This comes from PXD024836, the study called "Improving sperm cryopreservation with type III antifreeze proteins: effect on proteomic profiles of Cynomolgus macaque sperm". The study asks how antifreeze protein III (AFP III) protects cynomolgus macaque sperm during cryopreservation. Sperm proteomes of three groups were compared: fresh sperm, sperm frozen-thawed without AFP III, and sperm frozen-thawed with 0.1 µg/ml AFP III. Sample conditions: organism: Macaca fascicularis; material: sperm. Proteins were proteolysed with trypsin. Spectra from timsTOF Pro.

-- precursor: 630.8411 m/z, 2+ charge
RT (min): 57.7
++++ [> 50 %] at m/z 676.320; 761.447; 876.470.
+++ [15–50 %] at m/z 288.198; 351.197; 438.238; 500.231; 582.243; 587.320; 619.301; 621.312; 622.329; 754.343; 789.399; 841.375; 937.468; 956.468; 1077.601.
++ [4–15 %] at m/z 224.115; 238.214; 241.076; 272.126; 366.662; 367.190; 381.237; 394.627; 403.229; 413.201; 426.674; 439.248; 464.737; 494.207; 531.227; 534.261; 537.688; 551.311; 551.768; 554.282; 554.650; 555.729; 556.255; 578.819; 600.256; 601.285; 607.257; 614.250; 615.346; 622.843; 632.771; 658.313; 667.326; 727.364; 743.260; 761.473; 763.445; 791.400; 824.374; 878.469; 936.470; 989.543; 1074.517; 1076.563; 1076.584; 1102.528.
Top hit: SPSLDPLLSGFK (confidence 99%)
Modifications: none
Theoretical neutral mass: 1259.6762 Da
Cleavages seen: 8 of 11
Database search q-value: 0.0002
Order taken from the database: P6-L7, G10-K12
Explained peaks: b3 (272.13), y3 (351.20), b4-H2O (367.19), int(PSLD) (413.20), y4 (438.24), int(LDPL) (439.25), b5 (500.23), y5 (551.31), y11-NH3²⁺ (578.82), y11²⁺ (587.32), int(PLLSGF) (615.35), p-NH3²⁺ (622.33), y7 (761.45), y8 (876.47), y9 (989.54), y10 (1076.58)